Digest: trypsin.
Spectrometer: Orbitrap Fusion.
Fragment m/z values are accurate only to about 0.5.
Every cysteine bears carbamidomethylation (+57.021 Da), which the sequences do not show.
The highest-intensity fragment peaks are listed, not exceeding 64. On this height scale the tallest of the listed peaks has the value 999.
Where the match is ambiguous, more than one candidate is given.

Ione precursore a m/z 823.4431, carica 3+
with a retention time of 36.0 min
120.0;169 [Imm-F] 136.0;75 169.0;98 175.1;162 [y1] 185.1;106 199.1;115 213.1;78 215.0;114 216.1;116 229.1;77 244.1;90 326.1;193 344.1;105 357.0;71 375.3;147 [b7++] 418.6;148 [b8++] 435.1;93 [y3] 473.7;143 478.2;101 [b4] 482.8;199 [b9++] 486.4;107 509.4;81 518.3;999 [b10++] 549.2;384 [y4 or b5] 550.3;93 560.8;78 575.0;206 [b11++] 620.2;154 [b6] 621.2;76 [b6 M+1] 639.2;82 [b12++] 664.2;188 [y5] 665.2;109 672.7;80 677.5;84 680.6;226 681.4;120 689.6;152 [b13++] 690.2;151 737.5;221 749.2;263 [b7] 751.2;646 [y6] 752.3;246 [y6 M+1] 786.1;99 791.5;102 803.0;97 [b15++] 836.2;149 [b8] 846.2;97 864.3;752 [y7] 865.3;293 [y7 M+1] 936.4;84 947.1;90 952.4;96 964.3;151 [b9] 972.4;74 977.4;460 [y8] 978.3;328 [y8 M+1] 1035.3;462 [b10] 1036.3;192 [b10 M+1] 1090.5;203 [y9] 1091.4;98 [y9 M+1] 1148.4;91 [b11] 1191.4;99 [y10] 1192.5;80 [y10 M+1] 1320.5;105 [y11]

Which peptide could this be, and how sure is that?
#1 HVLQAAESQAIETLLISDNLFR: almost certain

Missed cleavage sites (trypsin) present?
Count: 0.

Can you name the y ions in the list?
y1, y3, y5, y6, y7, y8, y9, y10 and y11.

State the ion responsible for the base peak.
That peak, m/z 518.3, is b10++: the first 10 residues (HVLQAAESQA), charge 2+.